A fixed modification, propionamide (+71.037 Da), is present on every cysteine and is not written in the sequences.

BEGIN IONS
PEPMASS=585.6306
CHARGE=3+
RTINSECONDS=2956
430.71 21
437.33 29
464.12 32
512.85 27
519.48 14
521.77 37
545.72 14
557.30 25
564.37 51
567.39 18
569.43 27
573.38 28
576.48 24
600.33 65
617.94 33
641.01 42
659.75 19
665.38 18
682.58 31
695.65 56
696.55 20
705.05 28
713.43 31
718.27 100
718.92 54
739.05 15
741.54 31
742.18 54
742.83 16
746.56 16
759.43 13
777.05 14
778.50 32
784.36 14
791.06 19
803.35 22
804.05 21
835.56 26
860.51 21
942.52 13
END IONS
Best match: VHLSEVTEM(ox)IYYVR (secure, 99%)
Chemical formula: C79H123N19O24S
Theoretical neutral mass: 1753.8709 Da
Backbone bonds with an ion: 6 of 13
Stretches of unproven order: V1-V6, T7-E8
Explained peaks: 437.33 -> y3 or b4, 512.85 -> b9-H2O++, 521.77 -> b9++, 545.72 -> y8++, 569.43 -> b10-H2O++, 600.33 -> y4, 659.75 -> y10++ or b11++, 665.38 -> b6, 713.43 -> y5, 741.54 -> b12++, 791.06 -> b13++, 860.51 -> y6

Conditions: Conditions of this sample: run type: fraction series; organism: Methanosaeta and Candidatus Velamenicoccus archaeovorus (enrichment culture); material: cells; medium: methanogenic medium with limonene as carbon source; extract: 10 000 S pellet (10kS cells); fraction: gel slice 04. Digestion of the proteins employed trypsin. Instrument: LTQ Orbitrap Velos (fragmentation by CID). Fragment masses are of low resolution, good to about 0.5 m/z.